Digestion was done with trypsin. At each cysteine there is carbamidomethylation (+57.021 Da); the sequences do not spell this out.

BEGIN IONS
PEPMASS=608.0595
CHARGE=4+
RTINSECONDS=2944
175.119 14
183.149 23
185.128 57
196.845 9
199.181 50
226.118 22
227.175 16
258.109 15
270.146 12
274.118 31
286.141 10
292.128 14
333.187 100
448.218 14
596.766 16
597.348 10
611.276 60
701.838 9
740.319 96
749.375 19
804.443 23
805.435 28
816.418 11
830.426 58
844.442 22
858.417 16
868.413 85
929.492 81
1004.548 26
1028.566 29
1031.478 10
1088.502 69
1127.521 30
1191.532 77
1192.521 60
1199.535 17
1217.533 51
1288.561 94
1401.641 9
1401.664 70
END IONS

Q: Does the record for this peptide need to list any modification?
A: No, nothing to report.

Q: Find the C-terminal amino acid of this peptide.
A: Arginine, symbol R.

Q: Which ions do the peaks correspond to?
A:
  175.119 y1
  185.128 b2
  258.109 internal AEG
  333.187 y3
  448.218 y4
  611.276 y5
  740.319 y6
  830.426 b8
  868.413 y7
  929.492 b9
  1028.566 b10
  1031.478 y8
  1088.502 y9
  1199.535 y10-H2O
  1217.533 y10
  1401.664 y12

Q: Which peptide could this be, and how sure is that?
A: {"LASSLDKDVVLAEGYKEYDTGR": "99%"}

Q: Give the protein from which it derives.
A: ANP1 protein (SMACR_05540, A0A8S8ZTX1), residues 298 to 319.

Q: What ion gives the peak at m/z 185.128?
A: The annotation at m/z 185.128 is b2, which stands for the first 2 residues (LA), charge 1+.

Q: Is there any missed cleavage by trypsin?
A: 2 in total, after K7 and K16.

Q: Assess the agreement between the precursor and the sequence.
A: Error -1.4 ppm vs. calculated m/z 608.0603.